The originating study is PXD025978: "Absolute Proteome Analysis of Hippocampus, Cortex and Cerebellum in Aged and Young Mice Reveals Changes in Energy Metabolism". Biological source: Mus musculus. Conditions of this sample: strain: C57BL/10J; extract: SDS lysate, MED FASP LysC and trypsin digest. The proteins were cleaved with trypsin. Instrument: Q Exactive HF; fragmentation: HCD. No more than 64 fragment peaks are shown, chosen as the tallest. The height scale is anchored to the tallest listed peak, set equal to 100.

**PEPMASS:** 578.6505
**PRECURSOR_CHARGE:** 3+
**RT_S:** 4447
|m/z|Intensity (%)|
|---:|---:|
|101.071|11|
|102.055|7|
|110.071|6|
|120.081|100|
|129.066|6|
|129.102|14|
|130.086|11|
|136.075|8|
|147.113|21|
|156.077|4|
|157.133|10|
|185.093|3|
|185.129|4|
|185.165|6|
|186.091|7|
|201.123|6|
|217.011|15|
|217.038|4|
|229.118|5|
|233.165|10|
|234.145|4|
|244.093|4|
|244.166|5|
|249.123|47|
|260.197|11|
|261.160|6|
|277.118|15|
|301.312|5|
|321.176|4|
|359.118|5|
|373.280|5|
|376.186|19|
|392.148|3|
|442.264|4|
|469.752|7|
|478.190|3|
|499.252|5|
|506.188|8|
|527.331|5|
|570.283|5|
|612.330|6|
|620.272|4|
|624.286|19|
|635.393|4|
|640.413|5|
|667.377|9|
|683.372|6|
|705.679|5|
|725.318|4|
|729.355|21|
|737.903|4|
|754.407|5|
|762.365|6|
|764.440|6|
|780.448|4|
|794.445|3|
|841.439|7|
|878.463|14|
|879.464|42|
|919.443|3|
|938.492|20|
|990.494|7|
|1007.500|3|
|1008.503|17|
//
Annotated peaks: y1 147.11, y2 244.17, y4 442.26, y6 667.38, y7 754.41, y8 841.44, y9 938.49, y9²⁺ 469.75, b2 185.13, b7 612.33, b8 683.37, y1-H2O 129.10, y1-NH3 130.09, y15-H2O²⁺ 737.90, a2 157.13, imm Q 101.07, imm E 102.06
Top candidate: ALGGELAAIPSSPQPTPK (0.99)
Chemical formula: C77H128N20O25
Monoisotopic mass: 1732.9359 Da
Error: -3.6 ppm
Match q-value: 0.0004
From protein: Protein piccolo (Pclo, Q9QYX7)
Location: 588-605
Organism: Mus musculus
Measured neutral mass: 1732.930 Da
Order not fixed by the main ion series: A1-L2, G3-A7, P13-Q14, P15-T16